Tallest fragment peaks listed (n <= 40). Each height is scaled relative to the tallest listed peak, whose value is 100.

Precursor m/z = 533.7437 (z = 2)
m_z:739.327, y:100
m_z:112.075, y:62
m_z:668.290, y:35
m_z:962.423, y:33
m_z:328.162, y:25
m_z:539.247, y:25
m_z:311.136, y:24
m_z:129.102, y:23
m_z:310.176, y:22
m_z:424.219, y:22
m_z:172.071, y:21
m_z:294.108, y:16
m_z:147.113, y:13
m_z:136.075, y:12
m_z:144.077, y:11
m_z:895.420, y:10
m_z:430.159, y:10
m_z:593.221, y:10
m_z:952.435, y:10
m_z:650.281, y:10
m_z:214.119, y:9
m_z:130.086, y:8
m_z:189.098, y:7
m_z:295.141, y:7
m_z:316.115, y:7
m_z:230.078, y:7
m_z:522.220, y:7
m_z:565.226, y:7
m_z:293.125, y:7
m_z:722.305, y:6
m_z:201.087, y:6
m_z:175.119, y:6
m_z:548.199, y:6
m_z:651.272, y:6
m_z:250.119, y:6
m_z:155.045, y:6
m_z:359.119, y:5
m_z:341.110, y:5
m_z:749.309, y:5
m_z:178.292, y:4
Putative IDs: {"NGK[Formyl]AEDNYK": "90%"}
Modified residues: formylation on K3; Elemental formula: C44H67N13O18; Precursor error: +0.1 ppm; Explained intensity: 71%; Backbone bonds with an ion: 8 of 8; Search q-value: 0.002; Measured neutral mass: 1065.473 Da; Order not fixed by the main ion series: none
Peaks accounted for: 129.102 (y1-18), 130.086 (y1-17), 136.075 (imm Y), 144.077 (a2), 147.113 (y1), 155.045 (b2-17), 172.071 (b2), 201.087 (internal AE), 214.119 (internal GK[Formyl]), 230.078 (internal DN), 310.176 (y2), 311.136 (b3-17), 316.115 (internal AED), 328.162 (b3), 341.110 (internal EDN-18), 359.119 (internal EDN), 424.219 (y3), 430.159 (internal AEDN), 522.220 (y4-17), 539.247 (y4), 650.281 (y5-18), 668.290 (y5), 722.305 (y6-17), 739.327 (y6), 895.420 (y7), 952.435 (y8)

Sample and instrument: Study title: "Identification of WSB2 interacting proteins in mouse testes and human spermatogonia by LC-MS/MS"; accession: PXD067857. Species in the dataset: Homo sapiens and Mus musculus. Sample details: material: testis lysate; treatment: anti-WSB2 pull-down. For digestion, trypsin was used. Tandem mass spectra were obtained on Orbitrap Fusion Lumos. Charge deconvolution was applied to those fragments whose charge was readable.